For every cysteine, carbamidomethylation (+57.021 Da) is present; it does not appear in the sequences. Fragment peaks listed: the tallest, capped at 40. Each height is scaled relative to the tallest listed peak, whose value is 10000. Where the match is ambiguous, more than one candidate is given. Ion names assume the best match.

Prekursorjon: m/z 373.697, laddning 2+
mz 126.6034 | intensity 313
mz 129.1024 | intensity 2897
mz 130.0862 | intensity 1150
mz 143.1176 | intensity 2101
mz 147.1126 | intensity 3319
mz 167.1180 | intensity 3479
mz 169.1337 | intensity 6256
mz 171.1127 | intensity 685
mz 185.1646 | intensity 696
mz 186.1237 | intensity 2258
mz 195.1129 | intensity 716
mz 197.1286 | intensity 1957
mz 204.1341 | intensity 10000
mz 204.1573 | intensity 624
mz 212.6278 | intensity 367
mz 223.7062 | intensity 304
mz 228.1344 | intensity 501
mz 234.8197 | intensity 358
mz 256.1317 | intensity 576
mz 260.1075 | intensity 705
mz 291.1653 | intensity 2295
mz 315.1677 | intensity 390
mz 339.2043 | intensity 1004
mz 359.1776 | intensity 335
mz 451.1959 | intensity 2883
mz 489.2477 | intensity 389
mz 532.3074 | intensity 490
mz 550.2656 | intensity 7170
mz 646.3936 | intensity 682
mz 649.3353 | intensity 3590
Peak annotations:
  147.1126 y1
  204.1341 y2
  291.1653 y3
  451.1959 y4
  550.2656 y5
  649.3353 y6
  197.1286 b2
  129.1024 y1-H2O
  130.0862 y1-NH3
  186.1237 y2-H2O
  169.1337 a2
  260.1075 VC internal
  359.1776 VVC internal
Matches:
#1 PVVCSGK (prob. 0.99)
PTMs: only the fixed ones; Chemical formula: C31H55N9O10S; Intensity explained: 77%; Bond coverage: 6 of 6; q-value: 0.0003; Protein: Serine protease 1 (PRSS1, P00760); Taxon: Bos taurus; Residues the ladder does not order: none

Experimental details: Organisms in this study: Homo sapiens and Mus musculus. Recorded for this sample: strain: C57BL/6; material: cerebellum; genotype: Sacs knockout; extract: whole tissue lysate (8 M urea); method: Orbitrap Exploris 480. Enzymatic digestion was performed using trypsin. Fragmentation was done with HCD.